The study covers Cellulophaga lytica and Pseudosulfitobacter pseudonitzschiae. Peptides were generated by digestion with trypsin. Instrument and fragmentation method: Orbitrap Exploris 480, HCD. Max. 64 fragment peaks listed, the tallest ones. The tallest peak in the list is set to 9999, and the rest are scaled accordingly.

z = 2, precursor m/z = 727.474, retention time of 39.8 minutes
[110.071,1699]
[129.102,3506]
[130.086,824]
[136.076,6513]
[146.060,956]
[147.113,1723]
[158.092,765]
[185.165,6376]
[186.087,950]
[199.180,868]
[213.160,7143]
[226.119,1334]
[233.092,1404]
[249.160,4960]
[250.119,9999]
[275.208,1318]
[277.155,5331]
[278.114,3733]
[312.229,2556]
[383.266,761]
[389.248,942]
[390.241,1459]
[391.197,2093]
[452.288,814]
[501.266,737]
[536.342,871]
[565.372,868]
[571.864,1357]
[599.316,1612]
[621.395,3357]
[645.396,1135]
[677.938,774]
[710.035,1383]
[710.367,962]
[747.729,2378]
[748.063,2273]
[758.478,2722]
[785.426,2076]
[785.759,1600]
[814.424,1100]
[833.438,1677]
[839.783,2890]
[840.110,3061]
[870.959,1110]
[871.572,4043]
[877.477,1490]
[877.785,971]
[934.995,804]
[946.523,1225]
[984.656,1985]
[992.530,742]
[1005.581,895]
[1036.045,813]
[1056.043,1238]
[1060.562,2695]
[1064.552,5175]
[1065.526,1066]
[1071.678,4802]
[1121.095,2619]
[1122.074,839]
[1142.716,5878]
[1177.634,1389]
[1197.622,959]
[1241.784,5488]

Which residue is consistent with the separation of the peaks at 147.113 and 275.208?
Observed difference: 128.095. Matching residue: lysine (K). Residue mass: 128.095.

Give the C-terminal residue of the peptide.
The residue is lysine (K).

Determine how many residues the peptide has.
13 residues.

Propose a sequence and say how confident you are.
  VIVASILLQELKK	very high, 99%

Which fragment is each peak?
129.10 (y1-H2O), 130.09 (y1-NH3), 147.11 (y1), 185.17 (a2), 213.16 (b2), 275.21 (y2), 312.23 (b3), 383.27 (b4), 452.29 (b5-H2O), 536.34 (y9^2), 565.37 (b6-H2O), 571.86 (y10^2), 621.40 (y11^2), 645.40 (y5), 677.94 (y12^2), 758.48 (y6), 984.66 (y8), 1071.68 (y9), 1142.72 (y10), 1241.78 (y11)
Likely also present: NYIYLIGSDKLSTELHNLSEEVNKK [z=4] - 278.11 (b2), 389.25 (y3), 391.20 (b3), 833.44 (y7), 946.52 (y8), 1060.56 (y9), 1197.62 (y10)